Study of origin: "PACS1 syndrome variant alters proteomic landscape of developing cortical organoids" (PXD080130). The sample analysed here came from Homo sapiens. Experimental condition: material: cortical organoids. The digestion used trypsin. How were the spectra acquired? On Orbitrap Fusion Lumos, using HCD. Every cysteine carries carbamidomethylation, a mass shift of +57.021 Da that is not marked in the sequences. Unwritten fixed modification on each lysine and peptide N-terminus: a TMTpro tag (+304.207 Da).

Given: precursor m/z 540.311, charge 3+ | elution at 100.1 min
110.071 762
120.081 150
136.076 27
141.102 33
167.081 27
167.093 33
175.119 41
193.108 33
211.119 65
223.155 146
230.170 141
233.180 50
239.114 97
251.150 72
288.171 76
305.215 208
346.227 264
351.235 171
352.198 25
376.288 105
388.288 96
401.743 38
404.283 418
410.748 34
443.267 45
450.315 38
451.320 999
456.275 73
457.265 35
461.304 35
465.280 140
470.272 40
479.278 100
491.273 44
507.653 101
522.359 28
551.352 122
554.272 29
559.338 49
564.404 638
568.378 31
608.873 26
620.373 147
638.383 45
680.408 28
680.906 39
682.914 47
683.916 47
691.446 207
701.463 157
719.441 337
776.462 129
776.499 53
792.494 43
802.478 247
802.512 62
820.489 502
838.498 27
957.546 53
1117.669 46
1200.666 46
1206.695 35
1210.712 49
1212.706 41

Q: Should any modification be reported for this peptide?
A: Yes, modified as follows: phosphorylation on S3.

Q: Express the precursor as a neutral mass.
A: 1617.911 Da. Working: subtract the proton mass 1.00728 from the m/z, then multiply by 3.

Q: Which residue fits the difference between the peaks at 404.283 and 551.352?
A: The residue matching the gap of 147.069 is phenylalanine (F), residue mass 147.068.

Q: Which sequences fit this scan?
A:
1. VFS(+79.97)VTHIK [95%]

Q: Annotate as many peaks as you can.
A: {"Imm-H": 110.071, "Imm-F": 120.081, "int. TH-CO": 211.119, "int. HI-CO": 223.155, "int. TH": 239.114, "int. HI": 251.150, "tag ion": 305.215, "y3++": 351.235, "int. THI": 352.198, "a1": 376.288, "b1": 404.283, "y1": 451.320, "b6-H3PO4++": 479.278, "parent-H3PO4+++": 507.653, "b2": 551.352, "y7-H3PO4++": 559.338, "y2": 564.404, "b3-H3PO4": 620.373, "y3": 701.463, "b4-H3PO4": 719.441, "y4": 802.512, "b5-H3PO4": 820.489, "b6-H3PO4": 957.546, "y7-H3PO4": 1117.669}

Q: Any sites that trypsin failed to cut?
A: No site was missed.